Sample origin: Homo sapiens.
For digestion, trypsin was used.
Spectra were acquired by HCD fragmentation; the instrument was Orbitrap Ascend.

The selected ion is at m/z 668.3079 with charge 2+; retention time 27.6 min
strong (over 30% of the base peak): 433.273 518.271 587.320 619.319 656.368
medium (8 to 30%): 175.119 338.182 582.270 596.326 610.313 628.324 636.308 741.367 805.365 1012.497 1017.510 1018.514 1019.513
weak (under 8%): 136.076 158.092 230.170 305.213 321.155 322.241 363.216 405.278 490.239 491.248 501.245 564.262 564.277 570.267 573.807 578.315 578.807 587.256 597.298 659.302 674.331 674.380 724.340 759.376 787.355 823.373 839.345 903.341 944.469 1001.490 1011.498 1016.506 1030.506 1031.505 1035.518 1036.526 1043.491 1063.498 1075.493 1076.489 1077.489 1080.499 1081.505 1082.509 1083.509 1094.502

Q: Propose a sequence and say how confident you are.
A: [+304.2071]-QPGS[+79.9663]PM[+15.9949]YR [near certain]

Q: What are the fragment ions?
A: Imm-Y 136.08, y1-NH3 158.09, y1 175.12, whole tag 305.21, y2-NH3 321.16, y2 338.18, a1 405.28, b1 433.27, y4-CH4SO 518.27, y4-H2O 564.26, y4 582.27, prec-H3PO4 2+ 619.32, prec-CH4SO 2+ 636.31, b4-H3PO4 656.37, prec-H2O 2+ 659.30, y7-H3PO4 805.37, y7-CH4SO 839.35, y7 903.34

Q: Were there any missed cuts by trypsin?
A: It has none.